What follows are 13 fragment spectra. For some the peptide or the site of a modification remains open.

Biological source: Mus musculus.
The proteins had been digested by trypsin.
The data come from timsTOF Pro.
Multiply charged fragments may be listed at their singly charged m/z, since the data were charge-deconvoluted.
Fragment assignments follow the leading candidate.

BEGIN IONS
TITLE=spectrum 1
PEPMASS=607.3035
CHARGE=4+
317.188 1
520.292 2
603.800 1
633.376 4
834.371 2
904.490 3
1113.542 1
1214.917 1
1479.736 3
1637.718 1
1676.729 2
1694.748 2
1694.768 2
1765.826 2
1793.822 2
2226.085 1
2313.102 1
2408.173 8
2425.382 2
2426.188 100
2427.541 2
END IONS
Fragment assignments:
- 520.29: y3 +K[hydroxyisobutyryl]MR
- 633.38: y4 +I
- 317.19: y4^2
- 904.49: y7 +DGV
- 1479.74: y12
- 2226.09: y18
- 1113.54: y18^2
- 2313.10: y19 +S
- 834.37: b7
- 1637.72: b14
- 1694.75: b15 +G
- 1793.82: b16 +V
- 1676.73: b15-18
- 1765.83: a16
- 2426.19: precursor
Putative peptide: LSHHAC[Carbamidomethyl]QIAHEHTDGVIK[hydroxyisobutyryl]MR, 40%

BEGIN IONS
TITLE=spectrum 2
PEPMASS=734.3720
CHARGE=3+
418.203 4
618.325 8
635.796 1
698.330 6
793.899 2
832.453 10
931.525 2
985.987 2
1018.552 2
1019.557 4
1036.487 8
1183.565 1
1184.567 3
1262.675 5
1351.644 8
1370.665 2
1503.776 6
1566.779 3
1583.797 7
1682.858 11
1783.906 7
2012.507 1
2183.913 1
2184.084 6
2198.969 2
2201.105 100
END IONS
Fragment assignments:
- 418.20: y4
- 618.33: y6 +VT
- 832.45: y7 +K[hydroxyisobutyryl]
- 931.53: y8 +V
- 1018.55: y9 +S
- 1262.68: y11 +PF
- 1503.78: y14 +PGS
- 698.33: b6
- 1036.49: b10
- 1183.57: b11 +F
- 635.80: b12^2 +S
- 1583.80: b14 +VK[hydroxyisobutyryl]
- 1682.86: b15 +V
- 1783.91: b16 +T
- 1351.64: b13-18
- 1566.78: b14-17
- 2201.11: precursor
Putative peptide: FADQHVPGSPFSVK[hydroxyisobutyryl]VTGEGR, 40%

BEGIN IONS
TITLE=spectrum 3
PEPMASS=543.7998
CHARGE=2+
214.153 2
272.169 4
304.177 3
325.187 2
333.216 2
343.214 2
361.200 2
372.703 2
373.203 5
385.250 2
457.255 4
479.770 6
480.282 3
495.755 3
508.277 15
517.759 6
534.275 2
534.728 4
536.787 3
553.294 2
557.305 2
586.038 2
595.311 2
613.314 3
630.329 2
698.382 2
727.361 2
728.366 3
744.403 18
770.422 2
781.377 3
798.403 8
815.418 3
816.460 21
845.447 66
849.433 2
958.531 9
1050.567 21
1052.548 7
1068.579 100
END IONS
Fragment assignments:
- 272.17: y2 +PR
- 343.21: y3 +A
- 457.26: y4 +N
- 845.45: y7 +TK[Lactyl]S
- 958.53: y8 +L
- 479.77: y8^2
- 744.40: b6
- 372.70: b6^2
- 815.42: b7 +A
- 325.19: b3-18
- 613.31: b5-17
- 727.36: b6-17
- 798.40: b7-17
- 214.15: a2
Putative peptide: QLTK[Lactyl]SNAPR, 65%

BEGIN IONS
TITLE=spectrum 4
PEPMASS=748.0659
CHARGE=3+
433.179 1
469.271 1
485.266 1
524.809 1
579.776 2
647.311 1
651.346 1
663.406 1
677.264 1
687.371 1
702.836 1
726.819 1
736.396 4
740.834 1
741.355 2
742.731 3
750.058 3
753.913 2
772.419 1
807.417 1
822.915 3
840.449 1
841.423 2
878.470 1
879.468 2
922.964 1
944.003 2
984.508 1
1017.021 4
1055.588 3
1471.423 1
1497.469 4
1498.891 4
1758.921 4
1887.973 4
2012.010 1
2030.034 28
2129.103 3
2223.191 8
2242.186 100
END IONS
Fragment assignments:
- 736.40: y5
- 878.47: y7 +AA
- 822.92: y14^2
- 879.47: y15^2 +L
- 2030.03: y18 +GSQ
- 2129.10: y19 +V
- 485.27: b5
- 753.91: b15^2
- 2012.01: y18-18
- 2242.19: precursor
Putative peptide: LVGSQLTQALESHAAAFK[hydroxyisobutyryl]ER, 30%

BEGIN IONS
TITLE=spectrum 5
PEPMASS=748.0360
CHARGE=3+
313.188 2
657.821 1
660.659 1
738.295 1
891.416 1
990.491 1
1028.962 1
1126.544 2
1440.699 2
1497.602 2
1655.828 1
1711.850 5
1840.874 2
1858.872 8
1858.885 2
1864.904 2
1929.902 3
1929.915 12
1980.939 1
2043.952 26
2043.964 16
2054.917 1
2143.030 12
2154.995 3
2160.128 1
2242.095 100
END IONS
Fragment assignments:
- 1126.54: y9
- 1440.70: y11 +QW
- 1711.85: y13 +GK[hydroxyisobutyryl]
- 1858.87: y14 +M[Oxidation]
- 1929.92: y15 +A
- 2043.95: y16 +N
- 2143.03: y17 +V
- 313.19: b3 +VVN
- 1864.90: b15
- 1840.87: y14-18
- 2242.10: precursor
Putative peptide: VVNAM[Oxidation]GK[hydroxyisobutyryl]QWHVEHFVC[Carbamidomethyl]AK, 40%

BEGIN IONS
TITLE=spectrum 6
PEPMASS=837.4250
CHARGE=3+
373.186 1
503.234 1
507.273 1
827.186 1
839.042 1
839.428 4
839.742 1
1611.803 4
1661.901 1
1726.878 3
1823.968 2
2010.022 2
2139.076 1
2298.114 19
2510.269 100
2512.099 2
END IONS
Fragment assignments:
- 1611.80: y13
- 1823.97: y15 +VL
- 2298.11: y19
- 373.19: b3 +LVC[Carbamidomethyl]
- 2510.27: precursor
Putative peptide: LVC[Carbamidomethyl]EGQVLPEMEIHLQTDAK[Lactyl]K, 30%

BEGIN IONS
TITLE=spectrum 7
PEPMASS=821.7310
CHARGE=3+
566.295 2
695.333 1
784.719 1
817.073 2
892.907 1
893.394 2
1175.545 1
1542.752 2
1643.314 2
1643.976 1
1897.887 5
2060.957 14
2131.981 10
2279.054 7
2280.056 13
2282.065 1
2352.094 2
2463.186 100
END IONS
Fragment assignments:
- 892.91: y14^2
- 1897.89: y15 +L
- 2060.96: y16 +Y
- 2131.98: y17 +A
- 2279.05: y18 +F
- 1175.55: y19^2 +A
- 566.30: b5
- 695.33: b12^2
- 2463.19: precursor
- 2280.06: y18 iso1
Putative peptide: LAFAYLEDLHSEFDEQHGK[hydroxyisobutyryl]K, 30%

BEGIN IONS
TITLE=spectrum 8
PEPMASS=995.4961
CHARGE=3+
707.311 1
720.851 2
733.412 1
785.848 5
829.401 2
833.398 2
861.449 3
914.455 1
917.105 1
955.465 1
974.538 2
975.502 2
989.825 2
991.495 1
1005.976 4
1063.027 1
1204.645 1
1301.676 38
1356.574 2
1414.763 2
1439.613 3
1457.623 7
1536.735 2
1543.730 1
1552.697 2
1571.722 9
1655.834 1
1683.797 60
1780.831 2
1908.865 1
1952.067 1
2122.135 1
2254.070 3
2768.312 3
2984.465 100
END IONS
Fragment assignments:
- 861.45: y6
- 974.54: y7 +L
- 1301.68: y10 +PET
- 1414.76: y11 +L
- 1356.57: b12
- 1457.62: b13 +T
- 785.85: b14^2 +L
- 1683.80: b15 +L
- 1780.83: b16 +P
- 955.47: b17^2 +E
- 1005.98: b18^2 +T
- 1439.61: b13-18
- 1552.70: b14-18
- 833.40: b15-18^2
- 989.83: precursor-17^3
- 2984.47: precursor
Putative peptide: FPHLHSC[Carbamidomethyl]FSGGETLLPETLENWK[hydroxyisobutyryl]AK, 40%

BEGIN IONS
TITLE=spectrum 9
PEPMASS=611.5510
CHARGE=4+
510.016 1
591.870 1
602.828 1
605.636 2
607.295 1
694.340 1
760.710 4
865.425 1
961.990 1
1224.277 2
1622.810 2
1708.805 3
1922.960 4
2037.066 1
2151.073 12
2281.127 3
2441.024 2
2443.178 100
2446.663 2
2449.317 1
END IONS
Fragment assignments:
- 865.43: y7
- 1708.81: y14
- 1922.96: y15 +K[hydroxyisobutyryl]
- 961.99: y15^2
- 2151.07: y17 +DI
- 760.71: y18^3 +E
- 694.34: b16^3
- 607.30: precursor-17^4
- 2443.18: precursor
Putative peptide: YEDIK[hydroxyisobutyryl]SKEEQELHDIHSTR, 25%; else YEDIKSK[hydroxyisobutyryl]EEQELHDIHSTR, 15%
The site of the modification is ambiguous.

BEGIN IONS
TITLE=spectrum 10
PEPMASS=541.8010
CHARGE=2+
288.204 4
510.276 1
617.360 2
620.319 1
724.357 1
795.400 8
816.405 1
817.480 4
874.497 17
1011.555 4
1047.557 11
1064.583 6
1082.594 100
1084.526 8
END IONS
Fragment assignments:
- 288.20: y2 +LR
- 617.36: y4 +K[hydroxyisobutyryl]D
- 817.48: y6 +TV
- 874.50: y7 +G
- 1011.56: y8 +H
- 795.40: b7
- 1082.59: precursor
Putative peptide: AHGTVK[hydroxyisobutyryl]DLR, 90%

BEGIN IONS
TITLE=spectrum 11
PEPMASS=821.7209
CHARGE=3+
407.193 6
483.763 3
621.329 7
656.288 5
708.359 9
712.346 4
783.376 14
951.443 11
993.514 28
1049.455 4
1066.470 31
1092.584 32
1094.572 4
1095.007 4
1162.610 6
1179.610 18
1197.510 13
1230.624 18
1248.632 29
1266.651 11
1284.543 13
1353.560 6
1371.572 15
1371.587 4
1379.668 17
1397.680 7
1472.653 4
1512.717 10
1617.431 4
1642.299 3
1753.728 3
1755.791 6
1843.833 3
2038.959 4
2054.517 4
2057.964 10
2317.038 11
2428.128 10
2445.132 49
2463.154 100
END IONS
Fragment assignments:
- 407.19: y3 +MEK
- 621.33: y4 +K[hydroxyisobutyryl]
- 708.36: y5 +S
- 951.44: y7 +EN
- 1066.47: y8 +D
- 1197.51: y9 +M
- 1284.54: y10 +S
- 1371.57: y11 +S
- 712.35: b6
- 783.38: b7 +A
- 993.51: b9 +PL
- 1092.58: b10 +V
- 1179.61: b11 +S
- 1266.65: b12 +S
- 1397.68: b13 +M
- 1512.72: b14 +D
- 1755.79: b16 +EN
- 2317.04: b20
- 1049.46: y8-17
- 1353.56: y11-18
- 1248.63: b12-18
- 1379.67: b13-18
- 2038.96: b18-18
- 2463.15: precursor
Putative peptide: FAQEHVAPLVSSMDENSK[hydroxyisobutyryl]MEK, 90%

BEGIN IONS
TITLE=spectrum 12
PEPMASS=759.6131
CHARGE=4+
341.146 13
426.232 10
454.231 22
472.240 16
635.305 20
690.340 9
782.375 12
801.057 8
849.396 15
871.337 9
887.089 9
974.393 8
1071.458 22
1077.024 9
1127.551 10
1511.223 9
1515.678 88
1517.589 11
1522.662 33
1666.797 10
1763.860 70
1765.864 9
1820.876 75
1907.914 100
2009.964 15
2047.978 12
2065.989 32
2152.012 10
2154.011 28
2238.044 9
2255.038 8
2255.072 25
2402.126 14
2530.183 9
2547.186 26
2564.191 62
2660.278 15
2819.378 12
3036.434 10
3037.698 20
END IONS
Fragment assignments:
- 1763.86: y15
- 1820.88: y16 +G
- 1907.91: y17 +S
- 2065.99: y19 +GT
- 1077.02: y20^2 +S
- 1127.55: y21^2 +T
- 801.06: y22^3 +F
- 2564.19: y23 +Y
- 2819.38: y26 +AAI
- 472.24: b5
- 635.31: b6 +Y
- 782.38: b7 +F
- 1666.80: b16
- 2047.98: y19-18
- 2547.19: y23-17
- 2660.28: y24-17
- 341.15: b4-18
- 454.23: b5-18
Putative peptide: ESAAIYFTSGTSGPPK[Lactyl]MAEHSHC[Carbamidomethyl]SLGIK, 35%

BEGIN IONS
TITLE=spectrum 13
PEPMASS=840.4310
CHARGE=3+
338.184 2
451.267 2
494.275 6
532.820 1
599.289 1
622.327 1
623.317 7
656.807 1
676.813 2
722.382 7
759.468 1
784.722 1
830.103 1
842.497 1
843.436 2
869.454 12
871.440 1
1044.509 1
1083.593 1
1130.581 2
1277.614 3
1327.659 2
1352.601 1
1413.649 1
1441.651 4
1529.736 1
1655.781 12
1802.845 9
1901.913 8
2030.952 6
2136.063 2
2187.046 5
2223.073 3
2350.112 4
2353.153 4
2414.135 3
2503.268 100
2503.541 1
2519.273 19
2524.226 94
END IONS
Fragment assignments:
- 1130.58: y8
- 622.33: y9^2 +L
- 338.18: b3 +HSI
- 451.27: b4 +L
- 2519.27: precursor
Putative peptide: HSILPVDDDINGLNEEQK[hydroxyisobutyryl]QLR, 40%